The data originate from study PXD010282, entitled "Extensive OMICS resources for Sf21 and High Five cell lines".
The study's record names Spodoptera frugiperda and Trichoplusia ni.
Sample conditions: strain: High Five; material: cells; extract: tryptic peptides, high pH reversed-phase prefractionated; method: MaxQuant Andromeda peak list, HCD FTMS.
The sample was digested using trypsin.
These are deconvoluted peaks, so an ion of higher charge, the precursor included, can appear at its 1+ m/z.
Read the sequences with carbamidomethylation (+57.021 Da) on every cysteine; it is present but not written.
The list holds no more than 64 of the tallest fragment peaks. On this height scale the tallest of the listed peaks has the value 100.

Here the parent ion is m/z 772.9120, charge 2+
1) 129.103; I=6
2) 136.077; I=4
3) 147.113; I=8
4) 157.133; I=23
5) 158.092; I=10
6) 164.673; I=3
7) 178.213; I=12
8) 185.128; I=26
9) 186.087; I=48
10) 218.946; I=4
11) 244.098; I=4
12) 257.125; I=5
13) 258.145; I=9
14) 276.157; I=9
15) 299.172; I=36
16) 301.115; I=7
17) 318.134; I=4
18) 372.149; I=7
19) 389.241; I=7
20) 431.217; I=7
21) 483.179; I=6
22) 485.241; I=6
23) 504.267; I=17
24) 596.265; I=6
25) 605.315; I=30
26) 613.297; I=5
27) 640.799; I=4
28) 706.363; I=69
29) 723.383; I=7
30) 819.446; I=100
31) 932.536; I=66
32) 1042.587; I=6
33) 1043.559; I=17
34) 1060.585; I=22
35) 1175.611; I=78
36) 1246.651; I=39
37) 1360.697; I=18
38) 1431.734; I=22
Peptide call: IANADQLLTTDIEK
Confidence in the match: 99%
Runners-up: n/a
Mods: none | Chemical formula: C66H113N17O25 | Mass error: +0.1 ppm | Share of listed intensity explained: 94% | Backbone bonds with an ion: 13 of 13 | Protein match: ATP-binding cassette sub-family D member 3 (LOC113502384, A0A7E5WH80) | Position in protein: 192-205 | Observed mass: 1543.809 Da | Order taken from the database: none
Identified fragments: {"y1": 147.11, "y2": 276.16, "y3": 389.24, "y4": 504.27, "y5": 605.32, "y6": 706.36, "y7": 819.45, "y8": 932.54, "y9": 1060.59, "y10": 1175.61, "y11": 1246.65, "y12": 1360.70, "y13": 1431.73, "b2": 185.13, "b3": 299.17, "b5": 485.24, "b6": 613.30, "y1-H2O": 129.10, "y2-H2O": 258.15, "y9-H2O": 1042.59, "y9-NH3": 1043.56, "b6-NH3": 596.27, "a2": 157.13, "internal AN-CO": 158.09, "internal AN": 186.09, "internal ANA": 257.13, "internal NAD": 301.12, "internal ANAD": 372.15, "internal LTTD": 431.22}